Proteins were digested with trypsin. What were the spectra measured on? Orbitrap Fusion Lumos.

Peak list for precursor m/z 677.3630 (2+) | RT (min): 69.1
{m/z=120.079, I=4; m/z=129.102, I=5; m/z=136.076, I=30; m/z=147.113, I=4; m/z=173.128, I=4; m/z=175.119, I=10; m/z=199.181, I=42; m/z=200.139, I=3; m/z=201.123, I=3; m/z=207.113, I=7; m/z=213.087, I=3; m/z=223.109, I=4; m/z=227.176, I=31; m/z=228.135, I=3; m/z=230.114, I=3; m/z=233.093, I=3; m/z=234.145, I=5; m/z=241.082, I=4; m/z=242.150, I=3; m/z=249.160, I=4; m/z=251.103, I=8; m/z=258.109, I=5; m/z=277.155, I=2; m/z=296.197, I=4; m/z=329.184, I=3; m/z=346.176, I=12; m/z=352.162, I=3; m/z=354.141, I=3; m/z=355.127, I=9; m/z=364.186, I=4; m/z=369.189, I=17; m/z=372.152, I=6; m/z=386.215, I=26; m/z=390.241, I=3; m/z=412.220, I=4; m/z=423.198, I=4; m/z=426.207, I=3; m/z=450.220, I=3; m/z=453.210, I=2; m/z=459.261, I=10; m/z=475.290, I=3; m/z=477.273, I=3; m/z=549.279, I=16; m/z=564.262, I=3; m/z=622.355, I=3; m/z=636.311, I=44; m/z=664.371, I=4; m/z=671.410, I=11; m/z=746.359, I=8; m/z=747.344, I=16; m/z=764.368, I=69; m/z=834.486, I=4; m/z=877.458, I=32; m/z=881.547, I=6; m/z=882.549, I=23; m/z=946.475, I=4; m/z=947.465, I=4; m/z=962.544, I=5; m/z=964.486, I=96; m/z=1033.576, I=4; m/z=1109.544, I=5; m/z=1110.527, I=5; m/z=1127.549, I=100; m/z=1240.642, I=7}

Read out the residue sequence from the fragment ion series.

Converting the precursor at m/z 677.3630 (2+) to neutral mass gives 1352.711 Da.

y ladder from the C-terminus, baseline water + proton = 19.018:
y1 175.119: +156.101 = R
y3 386.215: +211.096 = tentatively N + P, order unknown
y4 549.279: +163.064 = Y
y5 636.311: +87.032 = S
y6 764.368: +128.057 = Q
y7 877.458: +113.090 = L/I
y8 964.486: +87.028 = S
y9 1127.549: +163.063 = Y
y10 1240.642: +113.093 = L/I
Difference between MH+ and the last y ion: 113.08 = L/I

b ions in order from the N-terminus, measured from a proton (1.007):
b2 227.176: +226.169 = a mass that would fit L/I + L/I
b3 390.241: +163.065 = Y
b4 477.273: +87.032 = S

That gives LLYSLQSY(211.096 Da)R; these steps do not settle the rest. Each L may be isoleucine.

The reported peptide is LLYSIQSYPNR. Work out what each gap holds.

Gap 211.096 -> PN (211.096)
Its calculated mass is 1352.709 Da, and the precursor gives 1352.711.

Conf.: very strong
Ion assignments: 175.119 is y1+, 386.215 is y3+, 549.279 is y4+, 636.311 is y5+, 764.368 is y6+, 877.458 is y7+, 964.486 is y8+, 1127.549 is y9+, 1240.642 is y10+, 227.176 is b2+, 390.241 is b3+, 477.273 is b4+, 369.189 is y3-NH3+, 746.359 is y6-H2O+, 747.344 is y6-NH3+, 946.475 is y8-H2O+, 947.465 is y8-NH3+, 1109.544 is y9-H2O+, 1110.527 is y9-NH3+, 459.261 is b4-H2O+, 199.181 is a2+, 173.128 is int(SI-CO), 201.123 is int(SI), 223.109 is int(YS-CO), 233.093 is int(YS-H2O), 242.150 is int(IQ), 249.160 is int(LY-CO), 251.103 is int(YS), 277.155 is int(LY), 329.184 is int(SIQ), 346.176 is int(LYS-H2O), 364.186 is int(LYS), 136.076 is immonium Y
Looks chimeric with: QENVPLPVSGAIK (2+), giving 147.113 is y1+, 258.109 is b2+, 372.152 is b3+, 475.290 is y5+, 671.410 is y7+, 881.547 is y9+